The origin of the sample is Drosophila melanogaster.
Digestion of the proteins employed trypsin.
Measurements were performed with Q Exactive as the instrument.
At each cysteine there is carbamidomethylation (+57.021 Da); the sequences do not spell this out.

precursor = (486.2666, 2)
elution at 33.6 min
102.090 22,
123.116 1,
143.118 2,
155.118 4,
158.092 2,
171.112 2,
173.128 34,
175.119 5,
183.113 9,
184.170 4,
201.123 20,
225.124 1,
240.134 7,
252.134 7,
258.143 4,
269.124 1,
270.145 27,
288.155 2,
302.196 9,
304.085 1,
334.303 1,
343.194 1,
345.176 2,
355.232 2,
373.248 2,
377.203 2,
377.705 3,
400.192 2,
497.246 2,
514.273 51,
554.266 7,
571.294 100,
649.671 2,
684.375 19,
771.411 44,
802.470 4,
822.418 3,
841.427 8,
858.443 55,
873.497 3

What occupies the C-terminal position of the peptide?
R, that is, arginine.

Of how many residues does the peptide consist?
It contains 9 residues.

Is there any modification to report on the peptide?
Modifications to report: none.

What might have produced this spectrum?
#1 ISSLGPNQR, confident, 99%

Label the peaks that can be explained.
143.118 internal-LG-CO, 158.092 y1-NH3, 171.112 internal-LG, 173.128 a2, 175.119 y1, 183.113 b2-H2O, 201.123 b2, 240.134 internal-SLG-H2O, 258.143 internal-SLG, 269.124 internal-GPN, 270.145 b3-H2O, 288.155 b3, 345.176 internal-SSLG, 377.203 y7-H2O²⁺, 400.192 y3-NH3, 497.246 y4-NH3, 514.273 y4, 554.266 y5-NH3, 571.294 y5, 684.375 y6, 771.411 y7, 858.443 y8

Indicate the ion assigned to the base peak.
At m/z 571.294 the ion is y5, which denotes the last 5 residues (GPNQR), charge 1+.

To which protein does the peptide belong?
Male fertility factor kl3 (kl-3, A8Y5B7), residues 54 to 62.

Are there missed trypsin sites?
No missed sites.

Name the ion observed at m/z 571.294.
m/z 571.294 represents y5, namely the last 5 residues (GPNQR), charge 1+.